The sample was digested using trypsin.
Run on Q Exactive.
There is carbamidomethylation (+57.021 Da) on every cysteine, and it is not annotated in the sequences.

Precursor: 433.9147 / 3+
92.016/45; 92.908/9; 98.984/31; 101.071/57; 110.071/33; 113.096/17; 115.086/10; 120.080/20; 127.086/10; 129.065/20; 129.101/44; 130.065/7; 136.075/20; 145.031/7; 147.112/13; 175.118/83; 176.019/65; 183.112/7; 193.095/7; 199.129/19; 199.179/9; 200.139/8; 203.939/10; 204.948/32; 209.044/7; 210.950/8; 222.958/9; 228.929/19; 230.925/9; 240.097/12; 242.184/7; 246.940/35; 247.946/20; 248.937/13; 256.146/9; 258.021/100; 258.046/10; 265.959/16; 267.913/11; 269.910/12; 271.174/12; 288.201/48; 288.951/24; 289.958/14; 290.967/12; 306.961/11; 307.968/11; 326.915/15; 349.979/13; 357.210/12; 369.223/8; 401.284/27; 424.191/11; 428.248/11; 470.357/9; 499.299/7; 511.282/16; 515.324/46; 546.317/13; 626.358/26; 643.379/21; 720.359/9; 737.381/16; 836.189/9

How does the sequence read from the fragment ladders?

Precursor record: m/z 433.9147 | charge 3+ | neutral mass 1298.722 Da.

y ladder from the C-terminus, baseline water + proton = 19.018:
y1 175.118: +156.100 = R
y2 288.201: +113.083 = L/I
y3 401.284: +113.083 = L/I
y4 515.324: +114.040 = N
y5 643.379: +128.055 = Q
From the last y ion to the whole peptide (MH+): 656.35 = a gap, not read here

Series: b; read from: N-terminus; start: a proton (1.007):
b2 242.184: +241.177 = a mass that would fit K + L/I
b3 357.210: +115.026 = D
b4 428.248: +71.038 = A

The complement of y 643.379 lies 229.11 from b 428.248: a mass that would fit Q + T

Putting the steps together: [241.177 Da]DA[229.11 Da]QNLLR. This is not a full sequence. Mass does not tell L from I, so L stands for either.

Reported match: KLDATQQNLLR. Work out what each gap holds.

KL weighs 241.179, for the gap of 241.177.
TQ weighs 229.106, for the gap of 229.11.
The peptide's calculated mass is 1298.731 Da.

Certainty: 0.99
Peak labels:
101.07	imm. Q
175.12	y1
242.18	b2
256.15	b5-H2O++
271.17	y2-NH3
288.20	y2
357.21	b3
401.28	y3
428.25	b4
511.28	b5-H2O
515.32	y4
626.36	y5-NH3
643.38	y5